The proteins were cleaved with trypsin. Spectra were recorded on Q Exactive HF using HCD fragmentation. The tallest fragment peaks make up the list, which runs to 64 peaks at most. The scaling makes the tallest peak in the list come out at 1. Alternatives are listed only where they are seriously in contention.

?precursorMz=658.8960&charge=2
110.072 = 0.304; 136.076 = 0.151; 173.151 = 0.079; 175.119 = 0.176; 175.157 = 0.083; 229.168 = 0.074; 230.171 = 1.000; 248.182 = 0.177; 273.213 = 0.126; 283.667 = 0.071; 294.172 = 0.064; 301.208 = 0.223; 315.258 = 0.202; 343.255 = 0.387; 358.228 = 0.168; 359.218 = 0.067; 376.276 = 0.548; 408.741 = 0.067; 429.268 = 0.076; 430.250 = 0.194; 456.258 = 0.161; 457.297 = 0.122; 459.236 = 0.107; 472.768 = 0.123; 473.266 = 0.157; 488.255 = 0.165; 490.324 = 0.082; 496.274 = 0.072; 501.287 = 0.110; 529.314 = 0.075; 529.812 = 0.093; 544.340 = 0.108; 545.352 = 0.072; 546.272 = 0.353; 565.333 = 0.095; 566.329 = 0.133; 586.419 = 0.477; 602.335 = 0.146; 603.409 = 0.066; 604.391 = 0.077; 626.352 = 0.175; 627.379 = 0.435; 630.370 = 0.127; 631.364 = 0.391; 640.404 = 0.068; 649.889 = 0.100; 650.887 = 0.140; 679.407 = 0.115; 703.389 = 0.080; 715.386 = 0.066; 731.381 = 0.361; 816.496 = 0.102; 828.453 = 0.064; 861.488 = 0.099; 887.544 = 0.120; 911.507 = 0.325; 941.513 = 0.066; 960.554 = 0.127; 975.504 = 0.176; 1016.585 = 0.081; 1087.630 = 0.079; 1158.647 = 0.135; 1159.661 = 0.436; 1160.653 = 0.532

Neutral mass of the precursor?
It comes to 1315.777 Da, via (m/z − 1.00728) × 2.

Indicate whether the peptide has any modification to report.
Affirmative: a TMT 6/10/11-plex tag on the N-terminus and a TMT 6/10/11-plex tag on K8.

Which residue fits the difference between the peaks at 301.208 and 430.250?
Measured gap 129.042 versus residue mass 129.043: a match to glutamate (E).

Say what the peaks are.
whole tag = 230.171 | y(1) = 376.276 | y(3) = 586.419 | b(5) = 731.381 | b(1) = 301.208 | b(2) = 430.250 | y(4)++ = 358.228 | b(4) = 602.335 | a(1) = 273.213 | y(6) = 887.544 | b(3) = 501.287 | y(5) = 816.496 | precursor-H2O++ = 649.889 | y(7) = 1016.585 | b(7) = 941.513

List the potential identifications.
(tmt)-AEATEPLK(tmt), probability 99%

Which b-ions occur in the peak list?
b1, b2, b3, b4, b5 and b7.